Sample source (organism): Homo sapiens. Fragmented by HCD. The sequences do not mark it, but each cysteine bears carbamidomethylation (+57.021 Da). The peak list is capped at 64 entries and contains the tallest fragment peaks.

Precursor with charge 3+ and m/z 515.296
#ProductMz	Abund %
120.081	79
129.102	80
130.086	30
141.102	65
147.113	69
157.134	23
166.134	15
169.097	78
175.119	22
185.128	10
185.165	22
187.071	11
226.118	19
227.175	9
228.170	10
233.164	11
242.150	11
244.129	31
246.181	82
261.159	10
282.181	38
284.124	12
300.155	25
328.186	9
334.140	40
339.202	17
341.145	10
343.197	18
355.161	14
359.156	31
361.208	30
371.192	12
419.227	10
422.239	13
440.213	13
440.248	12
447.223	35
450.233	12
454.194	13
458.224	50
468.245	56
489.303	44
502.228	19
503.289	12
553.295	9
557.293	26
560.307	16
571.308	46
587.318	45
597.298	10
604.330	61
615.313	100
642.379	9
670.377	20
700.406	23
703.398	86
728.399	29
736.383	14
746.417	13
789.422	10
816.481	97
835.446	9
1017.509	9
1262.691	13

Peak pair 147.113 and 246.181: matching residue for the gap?
Delta = 99.068; match: valine (V) (residue mass 99.068).

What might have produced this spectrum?
PAIGEFILVDKDVK
Certainty: high, 99%

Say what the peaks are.
120.081 imm F; 129.102 y_1-H2O; 130.086 y_1-NH3; 141.102 a_2; 147.113 y_1; 157.134 AI-CO internal; 169.097 b_2; 185.128 AI internal; 187.071 GE internal; 227.175 IL internal; 228.170 y_2-H2O; 233.164 FI-CO internal; 242.150 AIG internal; 244.129 DK internal; 246.181 y_2; 261.159 FI internal; 282.181 b_3; 300.155 IGE internal; 328.186 LVD internal; 334.140 GEF internal; 339.202 b_4; 343.197 y_3-H2O; 359.156 DKD internal; 361.208 y_3; 371.192 AIGE internal; 440.248 a_5; 447.223 IGEF internal; 450.233 b_5-H2O; 458.224 VDKD internal; 468.245 b_5; 489.303 y_4; 503.289 EFIL internal; 587.318 a_6; 597.298 b_6-H2O; 604.330 y_5; 615.313 b_6; 700.406 a_7; 703.398 y_6; 728.399 b_7; 816.481 y_7; 1262.691 y_11

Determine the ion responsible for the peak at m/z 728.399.
The ion b_7 gives the peak at m/z 728.399; it corresponds to the first 7 residues (PAIGEFI), charge 1+.

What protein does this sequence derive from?
Fructose-1,6-bisphosphatase 1 (FBP1, P09467), residues 189 to 202.

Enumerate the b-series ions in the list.
b2, b3, b4, b5, b6 and b7.

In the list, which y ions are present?
y1, y2, y3, y4, y5, y6, y7 and y11.